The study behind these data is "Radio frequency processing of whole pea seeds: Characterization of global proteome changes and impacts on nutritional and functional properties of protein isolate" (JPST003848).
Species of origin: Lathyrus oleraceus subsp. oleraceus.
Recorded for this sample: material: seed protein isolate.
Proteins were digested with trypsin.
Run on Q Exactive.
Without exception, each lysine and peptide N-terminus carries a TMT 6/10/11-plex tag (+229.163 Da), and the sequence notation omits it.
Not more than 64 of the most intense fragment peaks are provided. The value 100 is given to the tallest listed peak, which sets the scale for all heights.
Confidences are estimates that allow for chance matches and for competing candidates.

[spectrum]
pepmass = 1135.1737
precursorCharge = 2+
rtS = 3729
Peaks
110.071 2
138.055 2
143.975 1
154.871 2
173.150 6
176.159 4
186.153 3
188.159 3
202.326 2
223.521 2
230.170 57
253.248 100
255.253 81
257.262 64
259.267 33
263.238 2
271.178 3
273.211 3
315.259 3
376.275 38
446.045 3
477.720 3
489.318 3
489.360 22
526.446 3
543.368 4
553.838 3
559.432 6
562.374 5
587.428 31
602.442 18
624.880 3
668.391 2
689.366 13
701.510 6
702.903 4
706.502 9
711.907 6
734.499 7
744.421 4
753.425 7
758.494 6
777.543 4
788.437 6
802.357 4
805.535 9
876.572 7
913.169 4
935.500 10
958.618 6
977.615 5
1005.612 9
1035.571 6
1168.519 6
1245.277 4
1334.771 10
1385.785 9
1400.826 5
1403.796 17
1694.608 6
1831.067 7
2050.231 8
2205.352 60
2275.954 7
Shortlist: {"KFAAEEISSM(+15.99)VLIK": 0.99}
Formula: C95[13C]12H180N19[15N]3O28S | Mass error: -1.9 ppm | Share of listed intensity explained: 34% | Precursor neutral mass: 2268.333 Da
Peak assignments: 376.275 = y1, 489.360 = y2, 602.442 = y3, 701.510 = y4, 587.428 = b1, 734.499 = b2, 805.535 = b3, 876.572 = b4, 1005.612 = b5, 1334.771 = b8, 958.618 = y7-CH4SO, 1400.826 = y11-CH4SO, 1403.796 = b9-H2O, 559.432 = a1, 706.502 = a2, 777.543 = a3, 977.615 = a5, 230.170 = whole tag
Probable co-eluting peptide: LSSGDVFVIPAGHPVSVK [z=2] - 562.374 = y3, 689.366 = b5, 758.494 = y5, 788.437 = b6, 935.500 = b7